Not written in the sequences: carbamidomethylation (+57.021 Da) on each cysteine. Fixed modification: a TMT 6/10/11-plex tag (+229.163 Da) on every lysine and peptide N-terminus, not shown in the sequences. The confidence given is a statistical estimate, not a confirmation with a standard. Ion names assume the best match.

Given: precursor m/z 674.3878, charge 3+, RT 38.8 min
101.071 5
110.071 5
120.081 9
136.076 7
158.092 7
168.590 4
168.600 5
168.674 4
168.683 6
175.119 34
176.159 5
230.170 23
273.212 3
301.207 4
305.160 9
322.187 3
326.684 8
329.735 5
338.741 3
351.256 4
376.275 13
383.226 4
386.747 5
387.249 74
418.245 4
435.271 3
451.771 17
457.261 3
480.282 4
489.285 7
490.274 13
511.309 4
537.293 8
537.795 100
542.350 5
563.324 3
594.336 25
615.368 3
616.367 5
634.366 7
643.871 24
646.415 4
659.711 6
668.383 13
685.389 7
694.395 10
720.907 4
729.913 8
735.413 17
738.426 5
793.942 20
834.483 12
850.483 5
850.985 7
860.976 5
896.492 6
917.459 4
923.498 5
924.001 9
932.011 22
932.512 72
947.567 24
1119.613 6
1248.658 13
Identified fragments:
mz,ion
175.119,y1
322.187,y2
435.271,y3
563.324,y4
634.366,y5
735.413,y6
834.483,y7
947.567,y8
1119.613,y10
1248.658,y11
860.976,y13(2+)
301.207,b1
329.735,b2(2+)
387.249,b3(2+)
451.771,b4(2+)
480.282,b5(2+)
537.795,b6(2+)
594.336,b7(2+)
643.871,b8(2+)
694.395,b9(2+)
729.913,b10(2+)
793.942,b11(2+)
850.483,b12(2+)
158.092,y1-17
305.160,y2-17
418.245,y3-17
685.389,b9-18(2+)
720.907,b10-18(2+)
273.212,a1
668.383,p-18(3+)
101.071,immonium Q
120.081,immonium F
230.170,intact tag
850.985,b12(2+)+i
Candidate: AKDEGDIVTAQLFR
Chance of being right: 99%
Mods: only the fixed ones | Molecular formula: C84[13C]8H151N21[15N]2O27 | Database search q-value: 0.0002 | Source protein: Bacterioferritin (DQK91_04480, A0A6P1ZNE3) | Residues: 111-124

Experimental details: Source organism: Oceanidesulfovibrio marinus. The sample: run type: fraction series; strain: CS1; material: cells. Proteolysis was carried out with trypsin. Tandem mass spectra were obtained on Q Exactive Plus by means of HCD fragmentation.